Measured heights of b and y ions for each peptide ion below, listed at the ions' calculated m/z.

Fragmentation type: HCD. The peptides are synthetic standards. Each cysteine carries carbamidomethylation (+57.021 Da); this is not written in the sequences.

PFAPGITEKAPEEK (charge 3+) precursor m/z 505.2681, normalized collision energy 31
147.113	32	y1
245.128	32	b2
276.155	19	y2
316.166	28	b3
351.195	7	y6^2+
466.240	11	y8^2+
470.240	11	b5
502.251	25	y4
522.782	3	y9^2+
551.293	9	y10^2+
573.288	16	y5
583.324	10	b6
599.819	100	y11^2+
619.824	5	b12^2+
635.338	47	y12^2+
684.372	13	b7
701.383	16	y6
708.872	20	y13^2+
830.425	8	y7
931.473	12	y8
1101.579	4	y10
1198.631	2	y11

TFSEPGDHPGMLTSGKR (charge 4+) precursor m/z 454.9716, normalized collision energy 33
175.119	16	y1
224.137	5	y4^2+
249.123	18	b2
274.661	5	y5^2+
303.214	1	y2
316.176	1	y9^3+
331.203	3	y6^2+
360.235	9	y3
425.234	3	y8^2+
447.267	24	y4
451.563	46	y13^3+
473.761	27	y9^2+
542.290	9	y10^2+
548.315	30	y5
599.803	4	y11^2+
628.314	15	y12^2+
661.399	12	y6
676.841	100	y13^2+
741.362	1	y14^2+
784.878	1	y15^2+
792.440	4	y7
849.461	11	y8
946.514	43	y9

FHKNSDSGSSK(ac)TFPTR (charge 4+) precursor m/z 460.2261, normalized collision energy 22
175.119	2	y1
187.113	11	y3^2+
260.648	7	y4^2+
276.167	2	y2
285.135	3	b2
365.169	3	b6^2+
373.219	100	y3
396.224	2	y6^2+
406.523	3	b11^3+
408.685	1	b7^2+
440.206	22	b12^3+
480.712	4	b9^2+
489.228	3	b13^3+
520.288	30	y4
524.228	14	b10^2+
609.281	21	b11^2+
621.336	29	y5
659.805	34	b12^2+
733.339	3	b13^2+

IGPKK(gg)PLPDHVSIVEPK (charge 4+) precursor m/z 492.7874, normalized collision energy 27
147.113	4	y1
171.113	16	b2
187.108	4	y3^2+
244.166	46	y2
319.703	11	b5^2+
368.229	5	b6^2+
373.208	3	y3
386.234	2	y7^2+
396.261	4	b4
399.896	2	b10^3+
424.771	9	b7^2+
444.250	4	y12^3+
454.764	13	y8^2+
472.277	5	y4
512.277	2	y9^2+
530.811	2	b9^2+
560.803	86	y10^2+
567.661	3	y14^3+
585.361	8	y5
599.341	18	b10^2+
600.012	61	y15^3+
617.346	7	y11^2+
619.019	100	y16^3+
638.398	5	b5
648.875	2	b11^2+
665.872	23	y12^2+
672.393	37	y6
692.391	9	b12^2+
735.451	19	b6
748.933	7	b13^2+
771.461	11	y7
786.941	5	y13^2+
798.467	4	b14^2+
848.535	2	b7
908.520	4	y8
1120.600	7	y10

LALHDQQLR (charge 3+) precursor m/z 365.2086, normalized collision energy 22
175.119	3	y1
185.128	7	b2
288.203	3	y2
398.707	48	y6^2+
416.262	3	y3
455.249	45	y7^2+
490.767	100	y8^2+
544.320	5	y4
659.347	16	y5
796.406	5	y6

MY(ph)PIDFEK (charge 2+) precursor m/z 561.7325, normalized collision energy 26
147.113	14	y1
276.155	2	y2
326.171	5	y5^2+
374.697	6	y6^2+
375.077	73	b2
423.224	23	y3
496.212	5	y7^2+
538.251	10	y4
585.214	3	b4
651.335	4	y5
700.241	5	b5
748.388	100	y6
847.310	3	b6
976.352	2	b7
991.417	14	y7

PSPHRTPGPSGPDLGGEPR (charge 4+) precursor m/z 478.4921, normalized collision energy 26
175.119	2	y1
185.092	2	b2
229.622	1	y4^2+
258.132	5	y5^2+
272.172	23	y2
314.674	4	y6^2+
401.214	4	y3
415.717	1	b8^2+
420.714	1	y8^2+
428.542	10	b13^3+
458.236	23	y4
466.237	1	b14^3+
485.244	1	b15^3+
507.759	3	b10^2+
515.257	65	y5
536.270	20	b11^2+
576.292	2	y17^3+
628.341	5	y6
642.310	100	b13^2+
676.353	2	b6
698.852	8	b14^2+
727.363	3	b15^2+
743.368	4	y7
746.879	2	y15^2+
755.873	2	b16^2+

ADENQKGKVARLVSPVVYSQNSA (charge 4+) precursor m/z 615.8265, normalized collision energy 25
177.087	30	y2
187.071	5	b2
291.130	12	y3
419.188	1	y4
499.611	5	b14^3+
506.221	4	y5
531.962	27	b15^3+
564.985	31	b16^3+
592.332	2	y17^3+
598.007	58	b17^3+
652.362	17	b18^3+
669.284	9	y6
681.372	25	b19^3+
705.397	7	b13^2+
724.059	11	b20^3+
748.913	14	b14^2+
762.073	15	b21^3+
791.084	4	b22^3+
846.973	98	b16^2+
896.507	100	b17^2+
978.039	15	b18^2+
1021.555	7	b19^2+
1085.584	2	b20^2+

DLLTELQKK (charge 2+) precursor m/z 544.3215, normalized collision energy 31
147.113	11	y1
229.118	53	b2
275.208	11	y2
342.202	8	b3
373.724	6	y6^2+
403.266	7	y3
430.266	42	y7^2+
443.250	5	b4
486.808	10	y8^2+
516.350	17	y4
572.293	4	b5
645.393	31	y5
685.377	2	b6
746.441	100	y6
859.525	68	y7

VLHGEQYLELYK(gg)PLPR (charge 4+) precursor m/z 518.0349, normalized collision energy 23
241.658	17	y4^2+
272.172	15	y2
332.674	5	b6^2+
362.727	11	y5^2+
385.256	3	y3
414.206	11	b7^2+
414.912	1	y9^3+
444.259	8	y6^2+
469.266	1	y10^3+
470.748	8	b8^2+
482.309	100	y4
500.801	11	y7^2+
529.944	10	b12^3+
535.269	15	b9^2+
536.283	5	b5
565.322	16	y8^2+
591.811	12	b10^2+
621.864	17	y9^2+
657.355	3	y15^3+
664.341	14	b6
673.343	7	b11^2+
703.396	10	y10^2+
724.446	5	y5
794.412	5	b12^2+
827.405	24	b7
887.510	3	y6
940.489	5	b8
1000.594	2	y7
1069.531	9	b9
1182.615	6	b10
1345.679	1	b11

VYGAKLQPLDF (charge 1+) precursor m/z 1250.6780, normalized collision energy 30
263.139	9	b2
281.113	3	y2
320.160	30	b3
391.198	31	b4
491.250	20	y4
519.293	20	b5
619.309	8	y5
632.377	71	b6
760.435	100	b7
857.488	4	b8
860.488	9	y7
931.525	3	y8
970.572	8	b9
988.546	8	y9
1085.599	14	b10

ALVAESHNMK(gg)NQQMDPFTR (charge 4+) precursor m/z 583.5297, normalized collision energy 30
175.119	6	y1
185.128	42	b2
260.648	7	y4^2+
276.167	4	y2
284.197	5	b3
423.235	4	y3
520.288	100	y4
566.268	1	b14^3+
635.315	26	y5
683.307	14	y16^3+
689.830	3	y10^2+
716.330	16	y17^3+
719.349	2	b12^2+
766.355	40	y6
812.372	3	y12^2+
880.901	3	y13^2+
894.414	21	y7
924.417	5	y14^2+
988.939	3	y15^2+
1022.472	5	y8
1024.457	5	y16^2+
1136.515	6	y9